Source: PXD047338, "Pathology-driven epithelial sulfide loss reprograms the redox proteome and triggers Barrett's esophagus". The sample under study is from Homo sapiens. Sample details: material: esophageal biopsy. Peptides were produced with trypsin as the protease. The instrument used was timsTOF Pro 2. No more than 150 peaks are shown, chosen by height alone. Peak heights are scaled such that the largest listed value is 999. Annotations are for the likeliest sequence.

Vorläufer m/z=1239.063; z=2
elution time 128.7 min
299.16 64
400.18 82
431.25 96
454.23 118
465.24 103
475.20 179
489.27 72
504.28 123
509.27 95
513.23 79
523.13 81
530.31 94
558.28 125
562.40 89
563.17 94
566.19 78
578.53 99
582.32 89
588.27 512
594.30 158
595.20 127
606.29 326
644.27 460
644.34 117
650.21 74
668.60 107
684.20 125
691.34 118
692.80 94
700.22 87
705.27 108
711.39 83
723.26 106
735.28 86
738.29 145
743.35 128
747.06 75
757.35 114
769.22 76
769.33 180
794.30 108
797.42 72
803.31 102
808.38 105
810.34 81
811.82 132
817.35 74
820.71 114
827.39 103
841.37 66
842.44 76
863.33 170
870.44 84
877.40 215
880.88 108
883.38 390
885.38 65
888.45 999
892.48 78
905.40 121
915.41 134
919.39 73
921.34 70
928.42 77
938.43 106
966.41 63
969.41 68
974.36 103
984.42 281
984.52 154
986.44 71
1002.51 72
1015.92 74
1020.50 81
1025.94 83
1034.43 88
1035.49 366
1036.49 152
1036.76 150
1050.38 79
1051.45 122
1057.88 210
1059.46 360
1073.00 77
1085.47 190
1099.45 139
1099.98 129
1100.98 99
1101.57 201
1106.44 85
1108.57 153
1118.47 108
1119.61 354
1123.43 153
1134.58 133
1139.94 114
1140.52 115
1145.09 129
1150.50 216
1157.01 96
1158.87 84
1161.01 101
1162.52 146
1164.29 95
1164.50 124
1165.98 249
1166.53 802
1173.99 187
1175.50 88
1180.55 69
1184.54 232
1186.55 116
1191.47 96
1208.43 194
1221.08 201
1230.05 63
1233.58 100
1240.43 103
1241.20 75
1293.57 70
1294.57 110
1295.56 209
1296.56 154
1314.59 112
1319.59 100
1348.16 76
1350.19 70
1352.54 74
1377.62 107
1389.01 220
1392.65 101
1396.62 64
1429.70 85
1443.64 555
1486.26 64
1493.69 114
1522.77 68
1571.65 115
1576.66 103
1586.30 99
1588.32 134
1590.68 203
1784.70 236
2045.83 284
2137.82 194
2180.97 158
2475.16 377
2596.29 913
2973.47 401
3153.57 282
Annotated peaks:
431.25  y4
530.31  y5 +V
888.45  y8 +PM[Oxidation]N
1035.49  y9 +M[Oxidation]
1293.57  y11 +EE
1392.65  y12 +V
1493.69  y13 +T
769.33  b6
883.38  b7 +N
984.42  b8 +T
1085.47  b9 +T
1184.54  b10 +V
870.44  y8-H2O
588.27  b5-H2O
966.41  b8-H2O
1166.53  b10-H2O
1295.56  b11-H2O
1571.65  b13-H2O
1230.05  p-H2O++
1036.49  y9 M+1
1294.57  y11 M+1
1296.56  b11-H2O M+1
Peptide: DIETFYNTTVEEM[Oxidation]PM[Oxidation]NVADLI [probable, 90%]
Monoisotopic mass: 2476.1026 Da
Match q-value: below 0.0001
Organism: Homo sapiens
Precursor neutral mass: 2476.111 Da
Order taken from the database: D1-Y6, P14-N16, A18-I21